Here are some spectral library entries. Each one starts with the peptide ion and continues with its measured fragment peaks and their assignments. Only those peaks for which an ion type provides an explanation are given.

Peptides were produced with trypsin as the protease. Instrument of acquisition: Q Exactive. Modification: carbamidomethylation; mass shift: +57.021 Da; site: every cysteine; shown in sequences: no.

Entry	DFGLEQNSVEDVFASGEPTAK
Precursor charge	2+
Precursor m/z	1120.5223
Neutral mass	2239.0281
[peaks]
Ion at 171.113, int. 7 GL internal
Ion at 218.150, int. 8 y2
Ion at 235.108, int. 18 a2
Ion at 240.098, int. 7 EQ-H2O internal
Ion at 243.134, int. 2 LE internal
Ion at 258.109, int. 6 EQ internal
Ion at 263.103, int. 23 b2
Ion at 300.156, int. 3 GLE internal
Ion at 319.200, int. 2 y3
Ion at 320.124, int. 64 b3
Ion at 344.147, int. 2 VED internal
Ion at 398.240, int. 12 y4-H2O
Ion at 405.215, int. 4 a4
Ion at 416.250, int. 100 y4
Ion at 433.208, int. 15 b4
Ion at 534.255, int. 4 a5
Ion at 544.241, int. 5 b5-H2O
Ion at 562.251, int. 11 b5
Ion at 602.314, int. 25 y6
Ion at 671.336, int. 3 y7-H2O
Ion at 689.347, int. 38 y7
Ion at 760.385, int. 46 y8
Ion at 873.374, int. 8 b8-H2O
Ion at 889.446, int. 2 y9-H2O
Ion at 907.454, int. 63 y9
Ion at 1006.522, int. 27 y10
Ion at 1232.578, int. 10 y12-H2O
Ion at 1250.586, int. 58 y12
Ion at 1349.658, int. 11 y13
Ion at 1436.696, int. 25 y14
Ion at 1550.738, int. 33 y15
Ion at 1660.771, int. 3 y16-H2O
Ion at 1661.760, int. 9 y16-NH3
Ion at 1678.790, int. 9 y16
Ion at 1807.831, int. 7 y17
Reliability: 0.99

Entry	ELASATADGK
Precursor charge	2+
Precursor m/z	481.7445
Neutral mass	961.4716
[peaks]
Ion at 74.061, int. 7 imm T
Ion at 84.045, int. 24 imm E-H2O
Ion at 84.082, int. 93 imm K-NH3
Ion at 86.097, int. 100 imm L/I
Ion at 101.108, int. 6 imm K
Ion at 102.055, int. 20 a1
Ion at 129.102, int. 90 y1-H2O
Ion at 147.113, int. 29 y1
Ion at 204.135, int. 35 y2
Ion at 215.139, int. 64 a2
Ion at 243.134, int. 9 b2
Ion at 244.094, int. 5 ADG internal
Ion at 319.162, int. 34 y3
Ion at 390.200, int. 27 y4
Ion at 491.249, int. 69 y5
Ion at 562.284, int. 33 y6
Ion at 649.314, int. 39 y7
Ion at 720.351, int. 38 y8
Reliability: 0.99

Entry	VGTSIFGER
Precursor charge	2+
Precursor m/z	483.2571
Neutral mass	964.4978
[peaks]
Ion at 72.082, int. 74 imm V
Ion at 74.061, int. 13 imm T
Ion at 84.045, int. 9 imm E-H2O
Ion at 86.097, int. 44 imm L/I
Ion at 102.056, int. 6 imm E
Ion at 120.081, int. 4 imm F
Ion at 129.103, int. 12 a2
Ion at 157.097, int. 19 b2
Ion at 159.076, int. 5 GT internal
Ion at 161.092, int. 3 TS-CO internal
Ion at 171.077, int. 4 TS-H2O internal
Ion at 173.129, int. 3 SI-CO internal
Ion at 175.119, int. 18 y1
Ion at 183.113, int. 4 SI-H2O internal
Ion at 189.087, int. 3 TS internal
Ion at 201.124, int. 4 SI internal
Ion at 240.135, int. 5 b3-H2O
Ion at 258.145, int. 5 b3
Ion at 327.167, int. 5 b4-H2O
Ion at 344.157, int. 5 y3-NH3
Ion at 361.183, int. 25 y3
Ion at 396.203, int. 2 y7-H2O(2+)
Ion at 440.252, int. 2 b5-H2O
Ion at 491.224, int. 9 y4-NH3
Ion at 508.252, int. 100 y4
Ion at 621.336, int. 43 y5
Ion at 690.356, int. 2 y6-H2O
Ion at 708.368, int. 55 y6
Ion at 809.414, int. 22 y7
Ion at 848.423, int. 42 y8-H2O
Ion at 866.438, int. 59 y8
Reliability: 0.99

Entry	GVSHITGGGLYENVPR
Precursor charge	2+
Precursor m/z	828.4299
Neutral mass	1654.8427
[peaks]
Ion at 129.102, int. 2 a2
Ion at 197.104, int. 4 SH-CO internal
Ion at 207.088, int. 1 SH-H2O internal
Ion at 223.155, int. 5 HI-CO internal
Ion at 225.098, int. 9 SH internal
Ion at 228.134, int. 16 GGL internal
Ion at 251.151, int. 4 HI internal
Ion at 255.145, int. 2 y2-NH3
Ion at 272.172, int. 4 y2
Ion at 329.182, int. 3 ITGG internal
Ion at 338.183, int. 4 SHI internal
Ion at 353.193, int. 11 a4
Ion at 363.177, int. 7 b4-H2O
Ion at 381.188, int. 18 b4
Ion at 466.277, int. 12 a5
Ion at 476.264, int. 2 b5-H2O
Ion at 485.283, int. 4 y4
Ion at 494.272, int. 9 b5
Ion at 595.323, int. 3 b6
Ion at 614.327, int. 2 y5
Ion at 777.393, int. 2 y6
Ion at 947.494, int. 5 y8
Ion at 1004.517, int. 9 y9
Ion at 1061.538, int. 38 y10
Ion at 1144.580, int. 1 y11-H2O
Ion at 1162.586, int. 100 y11
Ion at 1275.670, int. 39 y12
Ion at 1412.720, int. 2 y13
Ion at 1499.764, int. 2 y14
Reliability: 0.99